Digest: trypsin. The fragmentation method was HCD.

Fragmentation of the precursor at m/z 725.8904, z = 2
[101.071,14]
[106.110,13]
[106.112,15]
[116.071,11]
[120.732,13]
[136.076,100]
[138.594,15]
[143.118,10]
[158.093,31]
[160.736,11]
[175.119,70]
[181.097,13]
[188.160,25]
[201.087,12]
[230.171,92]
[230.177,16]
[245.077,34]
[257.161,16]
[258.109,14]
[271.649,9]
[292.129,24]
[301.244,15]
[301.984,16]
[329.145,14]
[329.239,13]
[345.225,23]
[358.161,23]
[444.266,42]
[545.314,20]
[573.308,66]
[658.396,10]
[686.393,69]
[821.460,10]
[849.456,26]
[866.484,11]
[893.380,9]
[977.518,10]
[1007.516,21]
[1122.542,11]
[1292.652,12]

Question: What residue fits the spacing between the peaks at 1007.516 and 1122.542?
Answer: The residue mass of aspartate (D) is 115.027, which matches the gap of 115.026.

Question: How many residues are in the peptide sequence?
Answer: Peptide length = 10 residues.

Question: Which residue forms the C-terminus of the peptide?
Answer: It is arginine (R).

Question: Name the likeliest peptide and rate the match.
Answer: [TMT6plex]-VDELYQEAVR (prob. 99%)

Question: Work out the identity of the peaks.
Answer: imm(Q) (101.071) | imm(Y) (136.076) | y1-NH3 (158.093) | y1 (175.119) | int. EA (201.087) | intact tag (230.171) | int. DE (245.077) | y2-NH3 (257.161) | int. QE (258.109) | int. YQ (292.129) | a1 (301.244) | int. QEA (329.145) | b1 (329.239) | y3 (345.225) | int. DEL (358.161) | b2 (444.266) | a3 (545.314) | b3 (573.308) | a4 (658.396) | b4 (686.393) | a5 (821.460) | b5 (849.456) | b6 (977.518) | y8 (1007.516) | y9 (1122.542)